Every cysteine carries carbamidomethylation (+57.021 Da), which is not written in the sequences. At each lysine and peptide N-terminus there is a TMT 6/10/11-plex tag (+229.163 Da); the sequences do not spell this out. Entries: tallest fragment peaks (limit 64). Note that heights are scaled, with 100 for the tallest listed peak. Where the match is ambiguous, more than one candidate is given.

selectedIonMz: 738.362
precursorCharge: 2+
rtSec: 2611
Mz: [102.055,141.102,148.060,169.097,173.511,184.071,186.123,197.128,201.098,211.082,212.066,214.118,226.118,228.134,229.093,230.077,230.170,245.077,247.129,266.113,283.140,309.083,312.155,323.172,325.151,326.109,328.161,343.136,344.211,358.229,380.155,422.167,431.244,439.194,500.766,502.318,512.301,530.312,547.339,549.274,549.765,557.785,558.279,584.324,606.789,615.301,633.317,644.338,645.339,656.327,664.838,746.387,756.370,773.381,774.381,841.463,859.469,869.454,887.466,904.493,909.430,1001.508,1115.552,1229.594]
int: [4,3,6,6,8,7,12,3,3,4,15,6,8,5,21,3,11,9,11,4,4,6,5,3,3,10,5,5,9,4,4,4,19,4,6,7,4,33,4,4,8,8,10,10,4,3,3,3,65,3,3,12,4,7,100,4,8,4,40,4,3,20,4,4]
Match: NSVDELNNNVE
Conf.: firm, 99%
Modifications: only the fixed ones | Molecular formula: C57[13C]4H99N16[15N]O25 | Theoretical neutral mass: 1474.7103 Da | Matched intensity: 69% | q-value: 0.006 | Taxon: Homo sapiens | Observed mass: 1474.709 Da
Labelled peaks: 774.38 b5; 645.34 b4; 887.47 b6; 530.31 b3; 229.09 int NN; 1001.51 b7; 431.24 b2; 186.12 int NV-CO; 746.39 a5; 230.17 tag ion; 247.13 y2; 245.08 int DE; 344.21 b1; 859.47 a6; 502.32 a3; 148.06 y1; 214.12 int NV; 343.14 int NNN; 328.16 int NNV; 228.13 int LN; 102.06 immonium E; 512.30 b3-H2O; 756.37 b5-H2O; 869.45 b6-H2O; 1229.59 b9; 1115.55 b8; 201.10 int NN-CO

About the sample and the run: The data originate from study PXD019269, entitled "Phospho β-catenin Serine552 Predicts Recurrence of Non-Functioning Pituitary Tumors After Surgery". The sample was prepared from Homo sapiens. Phosphoproteomic comparison of non-functioning pituitary neuroendocrine tumours grouped as non-invasive/non-recurrent, invasive and recurrent, aiming to find phosphorylation markers of recurrence after surgery. Tumour lysates were pooled per subgroup, TMT 4-plex labelled, combined, fractionated into 12 fractions and each fraction run in duplicate. Experimental condition: material: pituitary tumour tissue; clinical group: non-functioning pituitary tumour; extract: TiO2 phosphopeptide enrichment; tmt channels: non-invasive/non-recurrent (126), invasive (127, 129), recurrent (130); fraction: bRPLC fraction 3. Protease: trypsin. Note that the data were acquired on LTQ Orbitrap with HCD fragmentation.